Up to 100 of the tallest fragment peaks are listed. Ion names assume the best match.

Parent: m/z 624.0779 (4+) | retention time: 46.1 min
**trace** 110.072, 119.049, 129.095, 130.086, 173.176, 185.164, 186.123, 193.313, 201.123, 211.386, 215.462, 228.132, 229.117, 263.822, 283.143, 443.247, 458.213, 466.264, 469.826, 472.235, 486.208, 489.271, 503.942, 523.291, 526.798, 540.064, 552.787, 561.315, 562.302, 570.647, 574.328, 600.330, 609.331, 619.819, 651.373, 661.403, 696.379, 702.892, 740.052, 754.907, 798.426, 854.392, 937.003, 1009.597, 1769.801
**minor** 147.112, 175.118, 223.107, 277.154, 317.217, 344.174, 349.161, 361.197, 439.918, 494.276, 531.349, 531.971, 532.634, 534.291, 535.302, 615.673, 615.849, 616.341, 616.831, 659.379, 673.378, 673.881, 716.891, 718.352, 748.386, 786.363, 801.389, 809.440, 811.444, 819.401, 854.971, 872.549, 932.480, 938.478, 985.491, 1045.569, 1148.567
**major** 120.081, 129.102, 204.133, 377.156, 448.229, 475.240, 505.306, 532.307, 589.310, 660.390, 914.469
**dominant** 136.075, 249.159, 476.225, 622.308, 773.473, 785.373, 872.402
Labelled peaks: 175.118 (y1 +R), 361.197 (y2 +W), 475.240 (y3 +N), 622.308 (y4 +F), 785.373 (y5 +Y), 872.402 (y6 +S), 985.491 (y7 +L), 277.154 (b2 +YL), 534.291 (b4 +KE), 748.386 (b6 +VD), 552.787 (b9²⁺ +KNN), 616.831 (b10²⁺ +K), 673.378 (b11²⁺ +L), 754.907 (b12²⁺ +Y), 811.444 (b13²⁺ +L), 854.971 (b14²⁺ +S), 344.174 (y2-NH3), 458.213 (y3-NH3), 854.392 (y6-H2O), 249.159 (a2), 619.819 (prec-NH3⁴⁺), 201.123 (int(LS)), 229.117 (int(EV)), 120.081 (immonium F), 136.075 (immonium Y)
Likeliest peptide: YLKEVDKNNKLYLSYFNWR
P(correct): 0.99
Modified residues: none | Formula: C118H173N29O31 | Intensity explained: 41% | Observed mass: 2492.282 Da

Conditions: This one is from Homo sapiens. Protein cleavage by trypsin. For these spectra the fragmentation method was HCD.